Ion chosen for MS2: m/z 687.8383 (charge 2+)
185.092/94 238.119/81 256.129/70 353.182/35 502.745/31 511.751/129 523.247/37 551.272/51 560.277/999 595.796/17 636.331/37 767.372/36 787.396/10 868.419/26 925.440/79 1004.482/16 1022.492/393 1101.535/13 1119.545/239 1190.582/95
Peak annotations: 523.247 (y5) | 636.331 (y6) | 767.372 (y7) | 868.419 (y8) | 925.440 (y9) | 1022.492 (y10) | 511.751 (y10(2+)) | 1119.545 (y11) | 560.277 (y11(2+)) | 1190.582 (y12) | 595.796 (y12(2+)) | 185.092 (b2) | 256.129 (b3) | 353.182 (b4) | 1004.482 (y10-H2O) | 502.745 (y10-H2O(2+)) | 1101.535 (y11-H2O) | 551.272 (y11-H2O(2+)) | 238.119 (b3-H2O)
ID: SPAPPGTMLSSSSR (prob. 0.99)
PTMs: none
Chemical formula: C56H95N17O21S
Error: +0.8 ppm
Intensity explained: 100%
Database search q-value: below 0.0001
Organism: Chaetomium thermophilum
Measured neutral mass: 1373.662 Da
Order not shown by the fragments: S1-P2, S10-R14

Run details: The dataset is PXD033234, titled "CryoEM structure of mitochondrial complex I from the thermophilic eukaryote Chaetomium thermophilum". Sample: Thermochaetoides thermophila. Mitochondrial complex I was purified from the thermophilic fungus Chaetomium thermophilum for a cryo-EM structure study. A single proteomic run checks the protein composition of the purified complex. Conditions of this sample: material: purified mitochondrial complex I. The peptides come from proteins digested with trypsin. For these measurements the instrument was Orbitrap Fusion Lumos and fragmentation was done by HCD.